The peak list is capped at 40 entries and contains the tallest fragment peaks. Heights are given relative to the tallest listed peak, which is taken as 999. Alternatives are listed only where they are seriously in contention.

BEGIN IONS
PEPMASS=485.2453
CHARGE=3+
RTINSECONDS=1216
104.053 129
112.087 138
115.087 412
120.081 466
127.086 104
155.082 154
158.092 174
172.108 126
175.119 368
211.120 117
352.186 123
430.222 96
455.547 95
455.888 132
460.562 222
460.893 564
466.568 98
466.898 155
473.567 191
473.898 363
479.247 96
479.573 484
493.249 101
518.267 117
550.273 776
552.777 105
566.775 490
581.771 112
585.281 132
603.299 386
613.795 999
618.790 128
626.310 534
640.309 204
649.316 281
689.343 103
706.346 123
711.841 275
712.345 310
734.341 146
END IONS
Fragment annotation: 175.12 y_1; 493.25 y_4; 550.27 y_5; 585.28 y_10++; 613.80 y_11++; 603.30 b_6; 734.34 b_7; 566.78 b_11++; 640.31 b_12++; 158.09 y_1-NH3; 352.19 y_6-NH3++; 211.12 b_2-NH3; 706.35 a_7; 479.25 precursor-H2O+++; 479.57 precursor-NH3+++; 104.05 M immonium; 112.09 R-NH3 immonium; 120.08 F immonium
Peptide: GR[+14.0157]GGFNMR[+14.0157]GGNFR
Estimated confidence: good
Theoretical neutral mass: 1452.7157 Da; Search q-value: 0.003; Protein match: Heterogeneous nuclear ribonucleoprotein U (HNRNPU, Q00839); Residues whose order the peaks leave open: G1-R2, G4-N6, G10-N11

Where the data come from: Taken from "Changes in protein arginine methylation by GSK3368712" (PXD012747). The sample was taken from Homo sapiens. Digestion of the proteins employed trypsin. Fragmentation was done with HCD.